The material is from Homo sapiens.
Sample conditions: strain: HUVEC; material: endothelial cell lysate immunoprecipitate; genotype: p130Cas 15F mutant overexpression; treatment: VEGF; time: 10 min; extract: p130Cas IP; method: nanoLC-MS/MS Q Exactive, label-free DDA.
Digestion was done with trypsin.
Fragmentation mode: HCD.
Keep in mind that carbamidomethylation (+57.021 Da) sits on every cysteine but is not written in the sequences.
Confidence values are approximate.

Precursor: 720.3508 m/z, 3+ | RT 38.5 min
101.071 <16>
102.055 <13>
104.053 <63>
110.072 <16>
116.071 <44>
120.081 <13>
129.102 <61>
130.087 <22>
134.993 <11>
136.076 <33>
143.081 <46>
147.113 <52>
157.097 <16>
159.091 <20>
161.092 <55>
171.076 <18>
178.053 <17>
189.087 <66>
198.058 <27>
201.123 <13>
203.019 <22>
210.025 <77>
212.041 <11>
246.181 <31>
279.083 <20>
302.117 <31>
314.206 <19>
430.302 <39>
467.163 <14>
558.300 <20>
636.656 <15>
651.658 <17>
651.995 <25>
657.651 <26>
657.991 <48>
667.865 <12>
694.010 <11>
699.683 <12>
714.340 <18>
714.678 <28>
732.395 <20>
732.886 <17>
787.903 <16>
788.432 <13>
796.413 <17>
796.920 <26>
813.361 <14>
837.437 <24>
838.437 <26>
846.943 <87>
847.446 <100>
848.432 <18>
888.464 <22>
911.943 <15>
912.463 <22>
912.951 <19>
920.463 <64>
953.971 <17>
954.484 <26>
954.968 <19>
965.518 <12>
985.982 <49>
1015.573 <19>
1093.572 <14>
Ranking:
1. STMM[Oxidation]TQEQIQKEYDALVK, confident, 98%
PTMs: oxidation on M4 | Formula: C91H151N23O33S2 | Error: +0.9 ppm | Bond coverage: 11 of 17 | Source protein: Unconventional myosin-VI (MYO6, Q9UM54) | Location: 887-904 | Measured neutral mass: 2158.031 Da | Order not shown by the fragments: S1-T2, Q8-Q10, E12-D14, A15-L16
Peaks accounted for:
101.071 <16> (imm. Q)
102.055 <13> (imm. E)
104.053 <63> (imm. M)
110.072 <16> (none)
116.071 <44> (none)
120.081 <13> (none)
129.102 <61> (y_1-H2O)
130.087 <22> (y_1-NH3)
134.993 <11> (none)
136.076 <33> (imm. Y)
143.081 <46> (none)
147.113 <52> (y_1)
157.097 <16> (none)
159.091 <20> (none)
161.092 <55> (a_2)
171.076 <18> (b_2-H2O)
178.053 <17> (none)
189.087 <66> (b_2)
198.058 <27> (none)
201.123 <13> (none)
203.019 <22> (none)
210.025 <77> (none)
212.041 <11> (none)
246.181 <31> (y_2)
279.083 <20> (int MM[Oxidation])
302.117 <31> (b_3-H2O)
314.206 <19> (none)
430.302 <39> (y_4)
467.163 <14> (b_4)
558.300 <20> (none)
636.656 <15> (none)
651.658 <17> (none)
651.995 <25> (none)
657.651 <26> (none)
657.991 <48> (none)
667.865 <12> (y_11^2)
694.010 <11> (none)
699.683 <12> (none)
714.340 <18> (p-H2O^3)
714.678 <28> (p-NH3^3)
732.395 <20> (y_12^2)
732.886 <17> (none)
787.903 <16> (y_13-NH3^2)
788.432 <13> (none)
796.413 <17> (y_13^2)
796.920 <26> (y_13^2 13C)
813.361 <14> (none)
837.437 <24> (y_7)
838.437 <26> (y_14-NH3^2)
846.943 <87> (y_14^2)
847.446 <100> (y_14^2 13C)
848.432 <18> (none)
888.464 <22> (y_15-CH4SO^2)
911.943 <15> (y_15-NH3^2)
912.463 <22> (none)
912.951 <19> (none)
920.463 <64> (y_15^2)
953.971 <17> (none)
954.484 <26> (none)
954.968 <19> (none)
965.518 <12> (y_8)
985.982 <49> (y_16^2)
1015.573 <19> (none)
1093.572 <14> (none)